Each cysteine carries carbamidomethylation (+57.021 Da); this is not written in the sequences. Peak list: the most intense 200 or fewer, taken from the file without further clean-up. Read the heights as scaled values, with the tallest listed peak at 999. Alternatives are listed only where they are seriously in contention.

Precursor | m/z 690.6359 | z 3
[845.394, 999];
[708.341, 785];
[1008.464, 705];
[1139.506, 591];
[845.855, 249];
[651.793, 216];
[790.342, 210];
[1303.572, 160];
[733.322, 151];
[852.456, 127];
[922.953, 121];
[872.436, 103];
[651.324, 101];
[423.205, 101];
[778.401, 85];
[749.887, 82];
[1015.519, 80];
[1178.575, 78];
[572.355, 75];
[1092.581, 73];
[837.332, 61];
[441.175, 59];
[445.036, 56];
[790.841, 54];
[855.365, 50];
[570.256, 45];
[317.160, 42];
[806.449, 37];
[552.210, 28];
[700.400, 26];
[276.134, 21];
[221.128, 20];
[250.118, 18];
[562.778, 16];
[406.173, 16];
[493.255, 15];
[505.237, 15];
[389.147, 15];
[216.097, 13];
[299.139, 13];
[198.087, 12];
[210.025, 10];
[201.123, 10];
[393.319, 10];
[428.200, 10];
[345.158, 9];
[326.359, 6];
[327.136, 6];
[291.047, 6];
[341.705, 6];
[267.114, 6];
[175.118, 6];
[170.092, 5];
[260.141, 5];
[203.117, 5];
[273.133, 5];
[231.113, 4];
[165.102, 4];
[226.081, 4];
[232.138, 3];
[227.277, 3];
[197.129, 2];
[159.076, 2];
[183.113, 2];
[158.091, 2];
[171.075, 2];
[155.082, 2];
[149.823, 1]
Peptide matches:
#1 GGTFQNYYMYHGGTNFGR (0.99)
Monoisotopic mass: 2068.8850 Da | Mass error: +0.4 ppm | Order not shown by the fragments: G1-T3, F4-Q5, G13-T14, N15-F16
Interpreted peaks:
y1-NH3: 158.091
GT internal: 159.076
y1: 175.118
b3-H2O: 198.087
b3: 216.097
y2: 232.138
FQ internal: 276.134
YY-CO internal: 299.139
y6-H2O²⁺: 317.160
YY internal: 327.136
b4-H2O: 345.158
QNY internal: 406.173
y8²⁺: 423.205
NYY internal: 441.175
y4: 493.255
y10²⁺: 570.256
y6: 651.324
y11²⁺: 651.793
y7: 708.341
y12²⁺: 733.322
y13²⁺: 790.342
y13²⁺ M+1: 790.841
b15-H2O²⁺: 837.332
y8: 845.394
y14-NH3²⁺: 845.855
y9: 1008.464
y10: 1139.506

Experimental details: Peptides were generated by digestion with trypsin. Run on Q Exactive.